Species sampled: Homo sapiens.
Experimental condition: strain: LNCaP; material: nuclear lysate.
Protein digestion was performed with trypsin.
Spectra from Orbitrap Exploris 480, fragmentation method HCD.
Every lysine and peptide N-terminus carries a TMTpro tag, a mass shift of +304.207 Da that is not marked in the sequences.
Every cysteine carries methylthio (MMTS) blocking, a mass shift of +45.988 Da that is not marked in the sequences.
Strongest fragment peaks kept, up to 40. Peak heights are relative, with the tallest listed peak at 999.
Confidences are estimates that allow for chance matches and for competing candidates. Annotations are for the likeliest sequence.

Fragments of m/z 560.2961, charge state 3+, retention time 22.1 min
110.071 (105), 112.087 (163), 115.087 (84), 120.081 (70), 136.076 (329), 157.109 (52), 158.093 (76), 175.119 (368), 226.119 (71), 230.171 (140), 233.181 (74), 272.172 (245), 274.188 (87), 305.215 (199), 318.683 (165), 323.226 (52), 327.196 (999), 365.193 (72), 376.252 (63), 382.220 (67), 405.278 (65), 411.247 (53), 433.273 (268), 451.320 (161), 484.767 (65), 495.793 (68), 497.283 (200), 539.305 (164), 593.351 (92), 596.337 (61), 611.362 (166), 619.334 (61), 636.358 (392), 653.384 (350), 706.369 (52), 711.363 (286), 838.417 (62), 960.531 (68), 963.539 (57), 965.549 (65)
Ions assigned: 112.087 R-NH3 immonium | 136.076 Y immonium | 157.109 y1-H2O | 158.093 y1-NH3 | 175.119 y1 | 226.119 int PQ | 272.172 y2 | 305.215 intact tag | 318.683 y5-NH3 2+ | 327.196 y5 2+ | 382.220 int PQR | 405.278 a1 | 411.247 y3-NH3 | 433.273 b1 | 484.767 y8 2+ | 539.305 y4-NH3 | 596.337 b2 | 636.358 y5-NH3 | 653.384 y5 | 711.363 b3 | 838.417 y7-NH3
Plausible peptides:
#1 QYDISDPQRPR (0.99)
Calculated mass: 1677.8759 Da
Matched intensity: 72%
Backbone bonds with an ion: 6 of 10
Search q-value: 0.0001